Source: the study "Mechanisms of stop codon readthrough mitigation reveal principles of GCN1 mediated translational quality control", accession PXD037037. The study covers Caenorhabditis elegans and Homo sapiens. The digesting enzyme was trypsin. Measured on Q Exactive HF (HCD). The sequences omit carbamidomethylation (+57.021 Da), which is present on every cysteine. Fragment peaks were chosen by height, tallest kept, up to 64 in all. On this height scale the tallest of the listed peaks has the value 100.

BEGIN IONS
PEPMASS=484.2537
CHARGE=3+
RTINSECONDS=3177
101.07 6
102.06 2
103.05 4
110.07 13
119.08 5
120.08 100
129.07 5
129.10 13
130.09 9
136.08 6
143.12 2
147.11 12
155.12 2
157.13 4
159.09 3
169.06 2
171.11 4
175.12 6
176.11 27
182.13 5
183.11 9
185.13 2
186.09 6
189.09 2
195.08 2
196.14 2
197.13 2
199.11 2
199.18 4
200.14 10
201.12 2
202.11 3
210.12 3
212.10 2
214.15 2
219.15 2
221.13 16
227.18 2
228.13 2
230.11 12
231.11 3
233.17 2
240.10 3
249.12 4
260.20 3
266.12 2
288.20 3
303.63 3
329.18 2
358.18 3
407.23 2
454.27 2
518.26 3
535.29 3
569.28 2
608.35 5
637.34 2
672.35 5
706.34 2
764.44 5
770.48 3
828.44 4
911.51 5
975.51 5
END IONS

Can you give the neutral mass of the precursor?
First m/z − 1.00728, then × 3: 1449.739 Da.

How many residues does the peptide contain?
A total of 12 residues.

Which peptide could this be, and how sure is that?
FTQVFGVHQM[+15.9949]LK
Assignment confidence: firm, 99%
Alternatives: none

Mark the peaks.
imm(Q) = 101.07 | imm(H) = 110.07 | imm(F) = 120.08 | y1-H2O = 129.10 | y1-NH3 = 130.09 | y1 = 147.11 | int. QV-CO = 200.14 | int. TQ-H2O = 212.10 | a2 = 221.13 | int. QV = 228.13 | int. TQ = 230.11 | b2-H2O = 231.11 | b2 = 249.12 | y2 = 260.20 | int. HQ = 266.12 | int. TQV = 329.18 | y3 = 407.23 | y4-NH3 = 518.26 | y4 = 535.29 | y5-CH4SO = 608.35 | y5 = 672.35 | y7-CH4SO = 764.44 | y7 = 828.44 | y8-CH4SO = 911.51 | y8 = 975.51

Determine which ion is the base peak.
Peak m/z 120.08 -> imm(F): the immonium ion of phenylalanine.